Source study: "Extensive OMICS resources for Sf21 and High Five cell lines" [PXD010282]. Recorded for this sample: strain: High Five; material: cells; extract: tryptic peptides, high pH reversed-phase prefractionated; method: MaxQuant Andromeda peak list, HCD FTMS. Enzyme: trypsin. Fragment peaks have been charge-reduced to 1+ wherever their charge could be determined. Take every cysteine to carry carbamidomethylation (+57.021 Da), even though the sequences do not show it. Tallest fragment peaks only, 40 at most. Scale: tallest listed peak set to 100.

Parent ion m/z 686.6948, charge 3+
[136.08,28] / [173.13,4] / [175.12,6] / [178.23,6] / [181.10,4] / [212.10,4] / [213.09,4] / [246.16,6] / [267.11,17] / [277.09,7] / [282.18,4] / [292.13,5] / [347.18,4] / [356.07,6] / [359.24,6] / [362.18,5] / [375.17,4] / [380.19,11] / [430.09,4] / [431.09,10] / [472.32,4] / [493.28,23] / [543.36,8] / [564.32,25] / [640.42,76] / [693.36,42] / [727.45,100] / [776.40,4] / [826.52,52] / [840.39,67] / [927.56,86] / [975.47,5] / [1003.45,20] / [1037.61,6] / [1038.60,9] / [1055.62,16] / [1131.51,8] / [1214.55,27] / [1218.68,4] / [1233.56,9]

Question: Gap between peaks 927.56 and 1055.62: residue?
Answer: Gap of 128.06 observed, consistent with residue mass 128.06 for glutamine (Q).

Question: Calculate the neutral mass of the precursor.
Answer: 2057.063 Da, which is the difference m/z − 1.00728 multiplied by 3.

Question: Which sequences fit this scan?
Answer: HELLAEM[Oxidation]YQTVSPALIAR
Probability correct: 0.99

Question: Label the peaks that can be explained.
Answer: {"136.08": "immonium Y", "175.12": "y1", "246.16": "y2", "267.11": "b2", "277.09": "int EM[Oxidation]", "282.18": "int PAL", "292.13": "int YQ", "347.18": "b6^2+", "359.24": "y3", "362.18": "b3-H2O", "380.19": "b3", "472.32": "y4", "493.28": "b4", "543.36": "y5", "564.32": "b5", "640.42": "y6", "693.36": "b6", "727.45": "y7", "776.40": "b7-CH4SO", "826.52": "y8", "840.39": "b7", "927.56": "y9", "975.47": "a8", "1003.45": "b8", "1037.61": "y10-H2O", "1038.60": "y10-NH3", "1055.62": "y10", "1131.51": "b9", "1214.55": "b10-H2O", "1218.68": "y11"}

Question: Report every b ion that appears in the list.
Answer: b2, b3, b4, b5, b6, b7, b8 and b9.